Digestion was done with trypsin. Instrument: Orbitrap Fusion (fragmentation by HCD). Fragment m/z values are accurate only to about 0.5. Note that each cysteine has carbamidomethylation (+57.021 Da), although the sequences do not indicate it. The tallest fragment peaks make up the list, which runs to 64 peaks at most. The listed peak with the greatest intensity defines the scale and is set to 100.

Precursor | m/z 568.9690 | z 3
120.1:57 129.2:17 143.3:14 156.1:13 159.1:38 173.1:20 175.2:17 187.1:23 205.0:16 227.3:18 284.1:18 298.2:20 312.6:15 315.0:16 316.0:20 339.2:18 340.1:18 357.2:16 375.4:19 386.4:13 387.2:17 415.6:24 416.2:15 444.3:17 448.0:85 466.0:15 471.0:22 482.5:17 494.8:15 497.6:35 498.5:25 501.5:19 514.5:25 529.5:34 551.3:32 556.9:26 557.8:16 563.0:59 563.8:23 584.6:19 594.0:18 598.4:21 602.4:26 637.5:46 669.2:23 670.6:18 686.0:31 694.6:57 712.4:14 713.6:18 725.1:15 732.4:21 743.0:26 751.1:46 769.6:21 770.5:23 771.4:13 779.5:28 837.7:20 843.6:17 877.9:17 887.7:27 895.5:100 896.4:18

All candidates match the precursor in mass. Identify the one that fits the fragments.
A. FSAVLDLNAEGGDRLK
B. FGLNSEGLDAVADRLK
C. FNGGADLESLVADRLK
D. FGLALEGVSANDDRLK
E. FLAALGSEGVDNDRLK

Selected: B, FGLNSEGLDAVADRLK.

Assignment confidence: 0.99
Peak labels: 120.1 = immonium F; 187.1 = b2-H2O; 205.0 = b2; 416.2 = y3; 444.3 = y8++; 529.5 = y10++; 563.0 = precursor-H2O+++; 594.0 = y11++; 602.4 = y5; 637.5 = y12++; 694.6 = y13++; 751.1 = y14++; 779.5 = y15++; 887.7 = y8